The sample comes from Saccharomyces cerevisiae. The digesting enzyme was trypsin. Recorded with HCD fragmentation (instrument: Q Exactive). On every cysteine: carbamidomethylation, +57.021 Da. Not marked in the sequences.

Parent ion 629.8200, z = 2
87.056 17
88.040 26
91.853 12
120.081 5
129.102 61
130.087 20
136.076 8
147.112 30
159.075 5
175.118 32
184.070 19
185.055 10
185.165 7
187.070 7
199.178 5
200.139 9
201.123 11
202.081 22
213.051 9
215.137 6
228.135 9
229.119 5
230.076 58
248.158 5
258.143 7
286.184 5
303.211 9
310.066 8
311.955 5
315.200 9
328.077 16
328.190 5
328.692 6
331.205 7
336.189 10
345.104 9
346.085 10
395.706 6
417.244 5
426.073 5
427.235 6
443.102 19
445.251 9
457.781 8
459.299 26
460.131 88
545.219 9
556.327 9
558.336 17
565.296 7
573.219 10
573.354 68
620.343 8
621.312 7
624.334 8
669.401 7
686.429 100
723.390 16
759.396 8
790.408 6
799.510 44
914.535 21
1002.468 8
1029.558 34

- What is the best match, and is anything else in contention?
  NDDDIINGVRK (confidence 99%)

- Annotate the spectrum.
  147.112 = y(1)+ | 303.211 = y(2)+ | 459.299 = y(4)+ | 573.354 = y(5)+ | 686.429 = y(6)+ | 799.510 = y(7)+ | 914.535 = y(8)+ | 457.781 = y(8)++ | 1029.558 = y(9)+ | 230.076 = b(2)+ | 345.104 = b(3)+ | 460.131 = b(4)+ | 573.219 = b(5)+ | 129.102 = y(1)-H2O+ | 130.087 = y(1)-NH3+ | 286.184 = y(2)-NH3+ | 556.327 = y(5)-NH3+ | 669.401 = y(6)-NH3+ | 213.051 = b(2)-NH3+ | 328.077 = b(3)-NH3+ | 443.102 = b(4)-NH3+ | 87.056 = a(1)+ | 202.081 = a(2)+ | 545.219 = a(5)+ | 621.312 = precursor-NH3++ | 200.139 = internal IN-CO | 201.123 = internal DI-CO | 228.135 = internal IN | 229.119 = internal DI | 346.085 = internal DDD | 88.040 = Imm-D

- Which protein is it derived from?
  Vacuolar protein 8 (VAC8, P39968), residues 505 to 515.

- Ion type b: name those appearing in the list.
  b2, b3, b4 and b5.